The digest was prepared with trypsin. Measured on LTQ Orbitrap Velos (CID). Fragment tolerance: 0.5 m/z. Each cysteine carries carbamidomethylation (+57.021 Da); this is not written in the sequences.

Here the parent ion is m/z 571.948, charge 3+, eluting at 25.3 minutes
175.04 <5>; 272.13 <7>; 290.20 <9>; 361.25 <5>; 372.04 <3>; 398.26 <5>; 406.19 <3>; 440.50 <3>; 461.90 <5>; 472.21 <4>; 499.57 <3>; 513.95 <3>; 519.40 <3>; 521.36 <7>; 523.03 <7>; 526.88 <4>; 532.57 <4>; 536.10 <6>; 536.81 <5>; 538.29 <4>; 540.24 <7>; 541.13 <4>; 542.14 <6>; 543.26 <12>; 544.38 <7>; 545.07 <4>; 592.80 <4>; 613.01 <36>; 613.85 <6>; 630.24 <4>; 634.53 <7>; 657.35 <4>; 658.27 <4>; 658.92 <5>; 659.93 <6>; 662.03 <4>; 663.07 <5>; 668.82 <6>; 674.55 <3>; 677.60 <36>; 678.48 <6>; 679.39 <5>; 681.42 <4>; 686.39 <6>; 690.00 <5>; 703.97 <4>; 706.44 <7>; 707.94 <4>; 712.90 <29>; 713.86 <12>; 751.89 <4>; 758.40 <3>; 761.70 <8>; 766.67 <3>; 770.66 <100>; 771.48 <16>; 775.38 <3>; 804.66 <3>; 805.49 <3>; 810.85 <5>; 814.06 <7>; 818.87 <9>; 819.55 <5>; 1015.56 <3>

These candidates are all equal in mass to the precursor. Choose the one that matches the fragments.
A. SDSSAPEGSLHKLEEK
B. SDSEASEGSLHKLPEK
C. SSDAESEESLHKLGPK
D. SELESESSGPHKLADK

C. Ion matches (b and y): 5 for A, 6 for B, 13 for C and 2 for D.

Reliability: 0.99
Marked peaks:
ion	m/z
y14²⁺	770.66
y12²⁺	677.60
y11²⁺	613.01
y13²⁺	712.90
y15³⁺	543.26
b3	290.20
y14-H2O²⁺	761.70
y15²⁺	814.06
b7	706.44
b2	175.04
b4	361.25
y8²⁺	440.50